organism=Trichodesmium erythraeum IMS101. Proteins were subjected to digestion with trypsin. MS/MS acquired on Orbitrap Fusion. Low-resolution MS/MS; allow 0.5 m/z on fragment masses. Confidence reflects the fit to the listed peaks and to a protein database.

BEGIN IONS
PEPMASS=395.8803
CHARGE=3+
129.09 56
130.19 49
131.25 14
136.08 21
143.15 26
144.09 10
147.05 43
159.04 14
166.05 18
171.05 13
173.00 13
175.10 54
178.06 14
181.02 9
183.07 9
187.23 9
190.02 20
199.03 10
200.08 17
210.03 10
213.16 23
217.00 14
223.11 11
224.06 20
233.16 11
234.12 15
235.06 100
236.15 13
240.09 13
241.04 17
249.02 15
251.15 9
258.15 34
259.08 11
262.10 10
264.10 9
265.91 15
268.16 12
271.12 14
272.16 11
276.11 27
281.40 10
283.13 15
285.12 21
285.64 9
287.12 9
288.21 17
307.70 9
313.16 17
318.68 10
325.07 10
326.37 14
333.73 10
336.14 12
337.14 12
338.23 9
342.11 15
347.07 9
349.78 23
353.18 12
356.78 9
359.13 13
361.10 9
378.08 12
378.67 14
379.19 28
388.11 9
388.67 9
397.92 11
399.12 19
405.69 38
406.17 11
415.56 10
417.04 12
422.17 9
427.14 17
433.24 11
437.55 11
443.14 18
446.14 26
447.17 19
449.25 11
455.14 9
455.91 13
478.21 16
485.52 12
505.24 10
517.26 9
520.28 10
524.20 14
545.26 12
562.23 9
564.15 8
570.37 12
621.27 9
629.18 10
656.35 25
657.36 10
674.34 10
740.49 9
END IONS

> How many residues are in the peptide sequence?
Residues: 10.

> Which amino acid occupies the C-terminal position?
K (lysine).

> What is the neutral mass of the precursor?
In daltons, 1184.619, from (m/z − 1.00728) × 3.

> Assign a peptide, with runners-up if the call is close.
1) DFIHQVGIEK (near certain)

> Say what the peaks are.
147.05 y1 +K; 276.11 y2 +E; 446.14 y4 +GI; 545.26 y5 +V; 405.69 y7(2+) +HQ; 455.91 b8(2+); 520.28 b9(2+) +E; 129.09 y1-H2O; 258.15 y2-H2O; 235.06 a2

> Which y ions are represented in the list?
y1, y2, y4, y5 and y7.

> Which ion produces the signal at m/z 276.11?
m/z 276.11 corresponds to y2, i.e. the last 2 residues (EK), charge 1+.

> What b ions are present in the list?
b8 and b9.